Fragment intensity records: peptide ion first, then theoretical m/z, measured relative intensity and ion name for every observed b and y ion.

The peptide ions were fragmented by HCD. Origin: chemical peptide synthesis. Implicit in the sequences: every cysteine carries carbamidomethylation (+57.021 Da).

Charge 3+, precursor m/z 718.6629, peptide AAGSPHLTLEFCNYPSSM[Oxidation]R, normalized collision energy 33
143.08 105 b2
175.12 143 y1
200.10 25 b3
261.13 13 b6²⁺
287.14 26 b4
297.14 207 y5²⁺
322.15 15 y2
368.19 13 b8²⁺
378.67 23 y6²⁺
409.19 37 y3
489.26 23 b10²⁺
496.22 152 y4
521.25 69 b6
562.79 28 b11²⁺
593.27 999 y5
634.33 137 b7
735.38 106 b8
756.33 143 y6
848.46 142 b9
870.38 149 y7
977.51 476 b10
1124.57 201 b11

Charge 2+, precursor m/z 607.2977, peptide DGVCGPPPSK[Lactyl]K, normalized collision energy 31
147.11 999 y1
173.06 209 b2
272.12 406 b3
314.69 15 y5²⁺
347.23 230 y2
363.21 295 y6²⁺
391.72 143 y7²⁺
432.15 11 b4
434.26 55 y3
471.74 253 y8²⁺
489.18 167 b5
531.31 328 y4
549.78 80 y10²⁺
628.37 595 y5
725.42 994 y6
782.44 622 y7

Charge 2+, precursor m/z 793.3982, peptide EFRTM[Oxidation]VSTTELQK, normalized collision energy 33
147.11 831 y1
275.17 155 y2
277.12 140 b2
388.26 351 y3
517.30 126 y4
618.35 118 y5
719.39 177 y6
806.43 999 y7
905.49 562 y8
1052.53 181 y9
1153.58 174 y10
1309.68 109 y11

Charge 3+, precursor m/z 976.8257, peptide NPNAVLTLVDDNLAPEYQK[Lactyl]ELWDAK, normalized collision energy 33
147.11 219 y1
212.10 126 b2
218.15 271 y2
326.15 31 b3
333.18 190 y3
397.18 176 b4
496.25 231 b5
519.26 220 y4
609.34 198 b6
632.34 149 y5
710.38 195 b7
739.86 390 y11²⁺
761.38 148 y6
775.38 29 y12²⁺
823.47 253 b8
922.54 174 b9
961.50 221 y7
1037.56 32 b10
1089.56 102 y8
1152.59 163 b11
1252.62 243 y9
1266.63 80 b12
1266.65 80 y21²⁺
1381.66 93 y10
1391.68 28 b24²⁺
1450.75 43 b14
1478.72 999 y11
1549.75 160 y12

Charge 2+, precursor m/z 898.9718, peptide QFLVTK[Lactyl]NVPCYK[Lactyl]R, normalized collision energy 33
175.12 579 y1
276.13 751 b2
375.24 166 y2
389.22 999 b3
452.25 50 b7²⁺
488.29 60 b4
538.30 110 y3
1309.66 79 y9

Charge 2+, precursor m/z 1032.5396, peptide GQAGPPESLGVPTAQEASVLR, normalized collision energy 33
175.12 102 y1
186.09 55 b2
257.12 20 b3
288.20 36 y2
314.15 10 b4
474.30 24 y4
545.34 72 y5
674.38 29 y6
724.33 11 b8
802.44 37 y7
837.41 14 b9
873.48 37 y8
875.97 318 y17²⁺
894.43 12 b10
974.53 32 y9
993.50 29 b11
1071.58 999 y10
1170.65 73 y11
1227.67 365 y12
1340.75 113 y13
1427.79 148 y14
1556.83 27 y15
1653.88 152 y16
1750.93 31 y17
1807.95 12 y18

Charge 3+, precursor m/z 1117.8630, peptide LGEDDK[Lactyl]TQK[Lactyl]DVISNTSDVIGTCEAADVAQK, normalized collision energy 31
147.11 745 y1
171.11 119 b2
275.17 213 y2
300.16 225 b3
346.21 999 y3
415.18 49 b4
445.28 392 y4
560.30 134 y5
631.34 443 y6
702.38 284 y7
730.33 217 b6
743.87 336 b12²⁺
831.37 75 b7
844.40 56 b14²⁺
894.93 100 b15²⁺
1092.50 67 y10
1149.52 336 y11
1159.55 67 b9
1197.08 102 y22²⁺
1274.57 123 b10
1373.64 237 b11
1486.73 32 b12